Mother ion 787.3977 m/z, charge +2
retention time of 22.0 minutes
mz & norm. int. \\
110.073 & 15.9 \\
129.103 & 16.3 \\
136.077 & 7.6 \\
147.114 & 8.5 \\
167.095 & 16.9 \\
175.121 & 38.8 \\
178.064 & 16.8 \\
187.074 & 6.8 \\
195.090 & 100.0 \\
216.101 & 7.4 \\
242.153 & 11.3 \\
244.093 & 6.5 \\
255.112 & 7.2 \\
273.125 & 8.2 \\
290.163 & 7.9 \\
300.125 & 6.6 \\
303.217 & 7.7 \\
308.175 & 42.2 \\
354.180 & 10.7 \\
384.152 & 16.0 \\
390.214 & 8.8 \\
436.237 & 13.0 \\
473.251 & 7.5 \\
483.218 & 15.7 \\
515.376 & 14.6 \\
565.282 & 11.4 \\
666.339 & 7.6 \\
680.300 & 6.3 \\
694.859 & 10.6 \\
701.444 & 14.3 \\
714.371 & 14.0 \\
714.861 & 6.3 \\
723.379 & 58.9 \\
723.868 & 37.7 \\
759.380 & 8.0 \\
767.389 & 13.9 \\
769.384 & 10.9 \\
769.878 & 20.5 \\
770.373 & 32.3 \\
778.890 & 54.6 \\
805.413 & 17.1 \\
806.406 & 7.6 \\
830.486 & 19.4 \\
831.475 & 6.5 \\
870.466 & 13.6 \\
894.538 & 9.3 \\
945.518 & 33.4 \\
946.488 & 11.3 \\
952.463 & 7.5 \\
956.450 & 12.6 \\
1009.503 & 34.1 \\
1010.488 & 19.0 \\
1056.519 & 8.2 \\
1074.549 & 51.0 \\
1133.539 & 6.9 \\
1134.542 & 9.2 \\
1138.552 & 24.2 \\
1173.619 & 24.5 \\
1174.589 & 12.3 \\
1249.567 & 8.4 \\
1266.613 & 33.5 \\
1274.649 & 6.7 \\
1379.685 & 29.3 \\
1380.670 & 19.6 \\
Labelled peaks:
immonium H	110.073
a2	167.095
y1	175.121
b2	195.090
b3-H2O	290.163
b3	308.175
y3	390.214
b4	436.237
b5	565.282
b7	769.384
precursor-NH3²⁺	778.890
y7	805.413
y8	952.463
y9	1009.503
y10	1138.552
y11-NH3	1249.567
y11	1266.613
y12	1379.685
Candidate sequences:
- GHLQEGFGC(cam)VVTNR: 90%
Elemental formula: C66H104N22O21S | Bond coverage: 8 of 13 | Organism: Homo sapiens

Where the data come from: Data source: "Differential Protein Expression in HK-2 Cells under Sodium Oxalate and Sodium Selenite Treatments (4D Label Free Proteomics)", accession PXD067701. In terms of species, the sample is from Homo sapiens. Sample conditions: strain: HK-2; material: cells; treatment: sodium oxalate. The proteins had been digested by trypsin. Mass spectrometer: Q Exactive. Fragmentation method: HCD.